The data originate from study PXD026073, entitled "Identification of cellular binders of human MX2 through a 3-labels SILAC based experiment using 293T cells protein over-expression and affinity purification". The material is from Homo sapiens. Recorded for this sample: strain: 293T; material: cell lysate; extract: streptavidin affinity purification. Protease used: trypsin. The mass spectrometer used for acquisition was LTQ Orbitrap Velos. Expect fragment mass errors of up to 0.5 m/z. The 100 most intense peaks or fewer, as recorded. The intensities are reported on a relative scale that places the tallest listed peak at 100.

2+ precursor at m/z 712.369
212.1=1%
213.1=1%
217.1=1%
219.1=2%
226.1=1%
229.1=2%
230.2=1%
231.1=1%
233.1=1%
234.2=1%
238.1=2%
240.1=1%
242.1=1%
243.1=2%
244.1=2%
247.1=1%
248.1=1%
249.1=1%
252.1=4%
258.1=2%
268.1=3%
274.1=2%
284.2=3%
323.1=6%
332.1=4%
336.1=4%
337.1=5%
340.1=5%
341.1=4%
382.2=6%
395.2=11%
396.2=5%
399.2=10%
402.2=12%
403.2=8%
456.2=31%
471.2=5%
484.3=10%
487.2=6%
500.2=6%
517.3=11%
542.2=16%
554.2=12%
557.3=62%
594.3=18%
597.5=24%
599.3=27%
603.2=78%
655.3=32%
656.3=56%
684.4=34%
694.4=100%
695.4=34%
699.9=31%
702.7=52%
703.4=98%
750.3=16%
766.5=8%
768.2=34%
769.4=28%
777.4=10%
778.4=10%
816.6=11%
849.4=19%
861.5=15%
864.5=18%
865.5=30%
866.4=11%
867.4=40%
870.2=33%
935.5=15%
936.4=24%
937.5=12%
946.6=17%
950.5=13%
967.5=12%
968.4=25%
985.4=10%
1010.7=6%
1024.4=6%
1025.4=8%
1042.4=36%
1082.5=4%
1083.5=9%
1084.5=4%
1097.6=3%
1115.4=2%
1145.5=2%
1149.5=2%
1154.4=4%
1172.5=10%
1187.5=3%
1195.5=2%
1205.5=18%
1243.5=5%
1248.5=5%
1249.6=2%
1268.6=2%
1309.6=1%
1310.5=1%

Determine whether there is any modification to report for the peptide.
Yes. What should be reported: a heavy SILAC label on R13.

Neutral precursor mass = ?
1422.723 Da; that is (m/z − 1.00728) times 2.

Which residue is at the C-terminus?
Arginine, i.e. R.

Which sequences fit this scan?
AFYGDTLVTGFAR(+6.02)
Assignment confidence: 0.99

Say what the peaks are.
219.1 [b2]; 252.1 [y2]; 399.2 [y3]; 456.2 [y4]; 554.2 [b5]; 557.3 [y5]; 603.2 [y11^2]; 655.3 [b6]; 656.3 [y6]; 703.4 [precursor-H2O^2]; 750.3 [b7-H2O]; 768.2 [b7]; 769.4 [y7]; 849.4 [b8-H2O]; 867.4 [b8]; 870.2 [y8]; 950.5 [b9-H2O]; 967.5 [y9-H2O]; 968.4 [b9]; 985.4 [y9]; 1024.4 [y10-H2O]; 1025.4 [b10]; 1042.4 [y10]; 1154.4 [b11-H2O]; 1172.5 [b11]; 1187.5 [y11-H2O]; 1205.5 [y11]; 1243.5 [b12]